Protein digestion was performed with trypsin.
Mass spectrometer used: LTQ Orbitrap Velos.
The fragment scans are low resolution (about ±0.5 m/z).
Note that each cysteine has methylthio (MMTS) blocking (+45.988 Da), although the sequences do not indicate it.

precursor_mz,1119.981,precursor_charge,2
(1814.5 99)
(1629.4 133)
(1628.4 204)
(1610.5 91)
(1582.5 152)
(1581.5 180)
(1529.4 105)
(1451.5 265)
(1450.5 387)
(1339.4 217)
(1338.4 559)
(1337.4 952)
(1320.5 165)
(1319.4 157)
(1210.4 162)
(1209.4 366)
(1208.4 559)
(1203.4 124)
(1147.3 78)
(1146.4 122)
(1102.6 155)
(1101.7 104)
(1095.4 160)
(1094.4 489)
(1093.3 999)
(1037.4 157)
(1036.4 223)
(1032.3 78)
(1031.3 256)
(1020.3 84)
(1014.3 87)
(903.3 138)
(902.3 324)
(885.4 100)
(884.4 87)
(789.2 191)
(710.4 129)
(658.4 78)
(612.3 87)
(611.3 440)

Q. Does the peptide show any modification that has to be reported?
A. Nope.

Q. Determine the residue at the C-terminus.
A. K, that is, lysine.

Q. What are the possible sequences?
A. AEAEEQMIEDGPNDVGEMFK [99%]

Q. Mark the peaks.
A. y5 at 611.3; y5 isotope at 612.3; y6 at 710.4; b7 at 789.2; b8-H2O at 884.4; b8 at 902.3; b8 isotope at 903.3; b9-NH3 at 1014.3; y18++ at 1020.3; b9 at 1031.3; b9 isotope at 1032.3; y9 at 1036.4; y9 isotope at 1037.4; y10 at 1093.3; y10 isotope at 1094.4; b10 at 1146.4; b10 isotope at 1147.3; b11 at 1203.4; y11 at 1208.4; y11 isotope at 1209.4; y12-H2O at 1319.4; y12-NH3 at 1320.5; y12 at 1337.4; y12 isotope at 1338.4; y13 at 1450.5; y13 isotope at 1451.5; b14 at 1529.4; y14 at 1581.5; y14 isotope at 1582.5; b15-H2O at 1610.5; b15 at 1628.4; b15 isotope at 1629.4; b17 at 1814.5

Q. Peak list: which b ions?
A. b7, b8, b9, b10, b11, b14, b15 and b17.

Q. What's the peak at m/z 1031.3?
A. Peak m/z 1031.3 -> b9: the first 9 residues (AEAEEQMIE), charge 1+.

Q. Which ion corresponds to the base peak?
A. Peak m/z 1093.3 -> y10: the last 10 residues (GPNDVGEMFK), charge 1+.

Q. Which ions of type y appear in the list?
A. y5, y6, y9, y10, y11, y12, y13, y14 and y18.